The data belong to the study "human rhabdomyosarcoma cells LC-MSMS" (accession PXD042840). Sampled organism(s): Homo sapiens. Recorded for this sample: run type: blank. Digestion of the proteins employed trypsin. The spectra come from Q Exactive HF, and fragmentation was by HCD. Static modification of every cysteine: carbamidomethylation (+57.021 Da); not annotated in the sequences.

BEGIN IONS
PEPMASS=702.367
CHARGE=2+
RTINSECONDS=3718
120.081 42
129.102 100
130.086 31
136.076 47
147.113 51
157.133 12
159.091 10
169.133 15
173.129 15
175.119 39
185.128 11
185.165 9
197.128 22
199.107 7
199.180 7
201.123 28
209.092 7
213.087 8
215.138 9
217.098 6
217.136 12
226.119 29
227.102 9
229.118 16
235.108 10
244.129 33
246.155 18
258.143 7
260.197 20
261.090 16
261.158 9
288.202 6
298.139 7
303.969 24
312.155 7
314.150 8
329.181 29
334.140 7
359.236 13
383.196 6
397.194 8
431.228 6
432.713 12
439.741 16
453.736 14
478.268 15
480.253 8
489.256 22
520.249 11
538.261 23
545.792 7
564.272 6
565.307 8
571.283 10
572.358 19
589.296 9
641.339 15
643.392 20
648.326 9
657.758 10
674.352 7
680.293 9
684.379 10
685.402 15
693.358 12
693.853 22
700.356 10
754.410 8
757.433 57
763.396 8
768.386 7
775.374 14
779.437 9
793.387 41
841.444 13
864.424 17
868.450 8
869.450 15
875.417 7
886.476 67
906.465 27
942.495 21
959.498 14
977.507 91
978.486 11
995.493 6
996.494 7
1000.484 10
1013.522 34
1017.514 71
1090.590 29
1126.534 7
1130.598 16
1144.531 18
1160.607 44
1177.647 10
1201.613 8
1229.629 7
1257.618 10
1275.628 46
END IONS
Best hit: KN[Deamidated]FATSLYSMIK
Match confidence: firm, 99%
Elemental formula: C64H102N14O19S | Bonds covered: 10 of 11 | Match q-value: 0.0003 | Protein match: Annexin A5 (ANXA5, P08758) | Location: 290-301 | Protein's organism: Homo sapiens | Stretches of unproven order: S9-M10
Fragment ions: F immonium = 120.081, y1-H2O+ = 129.102, y1-NH3+ = 130.086, Y immonium = 136.076, y1+ = 147.113, b2-H2O+ = 226.119, b2-NH3+ = 227.102, b2+ = 244.129, y2+ = 260.197, internal-N[Deamidated]FA = 334.140, y4+ = 478.268, y5+ = 641.339, precursor-H2O++ = 693.358, precursor-NH3++ = 693.853, y6+ = 754.410, b7+ = 763.396, y7+ = 841.444, y8+ = 942.495, y9+ = 1013.522, b10+ = 1144.531, y10+ = 1160.607, a11+ = 1229.629, b11+ = 1257.618, y11+ = 1275.628